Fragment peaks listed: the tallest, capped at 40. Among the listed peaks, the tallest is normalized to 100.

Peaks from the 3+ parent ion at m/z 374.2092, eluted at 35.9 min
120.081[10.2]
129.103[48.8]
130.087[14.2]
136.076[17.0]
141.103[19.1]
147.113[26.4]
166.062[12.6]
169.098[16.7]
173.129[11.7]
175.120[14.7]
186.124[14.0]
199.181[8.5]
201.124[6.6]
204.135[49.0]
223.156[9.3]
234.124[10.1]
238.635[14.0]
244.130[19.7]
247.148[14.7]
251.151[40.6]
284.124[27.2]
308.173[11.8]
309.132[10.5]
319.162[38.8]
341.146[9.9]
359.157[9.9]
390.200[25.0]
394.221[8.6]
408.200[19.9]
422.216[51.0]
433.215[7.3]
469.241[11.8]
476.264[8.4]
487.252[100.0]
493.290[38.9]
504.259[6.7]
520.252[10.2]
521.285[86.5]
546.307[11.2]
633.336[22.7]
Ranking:
* IHGNVLPADGK | 99%
Modified residues: none
Formula: C49H81N15O15
Calculated monoisotopic mass: 1119.6037 Da
Precursor mass error: +1.9 ppm
Share of listed intensity explained: 78%
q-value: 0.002
Protein: Mitochondrial aldehyde dehydrogenase (733015, Q1HPM7)
Protein's organism: Bombyx mori
Measured neutral mass: 1119.606 Da
Residues the ladder does not order: I1-H2
Ions assigned:
147.113  y1
204.135  y2
319.162  y3
390.200  y4
487.252  y5
244.130  y5++
251.151  b2
308.173  b3
422.216  b4
521.285  b5
129.103  y1-H2O
130.087  y1-NH3
186.124  y2-H2O
469.241  y5-H2O
223.156  a2
394.221  a4
493.290  a5
141.103  int(PA-CO)
169.098  int(PA)
284.124  int(PAD)
309.132  int(HGN)
341.146  int(PADG)
408.200  int(HGNV)

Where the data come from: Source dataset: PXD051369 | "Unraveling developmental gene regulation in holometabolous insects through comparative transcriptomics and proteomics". The biological source of the sample is Bombyx mori. Sample conditions: material: whole animal; time: pupa, day 3 post-pupation; stage: pupa. Enzymatic digestion was performed using trypsin. Instrument: Orbitrap Exploris 480, HCD.